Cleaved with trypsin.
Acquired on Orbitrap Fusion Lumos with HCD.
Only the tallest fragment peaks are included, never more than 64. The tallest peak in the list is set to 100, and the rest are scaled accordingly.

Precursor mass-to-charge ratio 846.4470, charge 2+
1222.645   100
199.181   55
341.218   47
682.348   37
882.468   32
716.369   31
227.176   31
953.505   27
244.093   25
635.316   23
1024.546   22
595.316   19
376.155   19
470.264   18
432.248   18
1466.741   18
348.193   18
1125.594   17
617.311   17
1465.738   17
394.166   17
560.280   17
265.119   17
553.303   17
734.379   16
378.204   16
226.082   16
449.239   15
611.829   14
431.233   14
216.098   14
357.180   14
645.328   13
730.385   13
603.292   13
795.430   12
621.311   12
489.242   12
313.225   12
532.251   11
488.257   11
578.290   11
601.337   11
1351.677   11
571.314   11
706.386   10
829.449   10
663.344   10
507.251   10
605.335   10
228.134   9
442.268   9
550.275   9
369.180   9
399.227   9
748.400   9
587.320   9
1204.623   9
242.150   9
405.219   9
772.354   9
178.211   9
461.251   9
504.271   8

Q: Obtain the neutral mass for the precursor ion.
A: 1690.879 Da [(m/z − 1.00728) × 2].

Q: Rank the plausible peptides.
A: {"IINEPTAASLSYGLDK": "99%"}

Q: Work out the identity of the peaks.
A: 199.181 (a(2)); 216.098 (internal-NE-CO); 226.082 (internal-NE-H2O); 227.176 (b(2)); 244.093 (internal-NE); 313.225 (a(3)); 341.218 (b(3)); 357.180 (internal-INE); 432.248 (y(4)); 442.268 (a(4)); 470.264 (b(4)); 504.271 (y(10)-NH3++); 578.290 (y(5)-NH3); 595.316 (y(5)); 611.829 (y(12)++); 682.348 (y(6)); 795.430 (y(7)); 882.468 (y(8)); 953.505 (y(9)); 1024.546 (y(10)); 1125.594 (y(11)); 1204.623 (y(12)-H2O); 1222.645 (y(12)); 1351.677 (y(13)); 1465.738 (y(14)); 1466.741 (y(14) M+1)

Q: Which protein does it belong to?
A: Chaperone protein dnaK (dnaK, Q1XDH2, Pyropia yezoensis), residues 167 to 182; number of other genes with the same peptide: 2.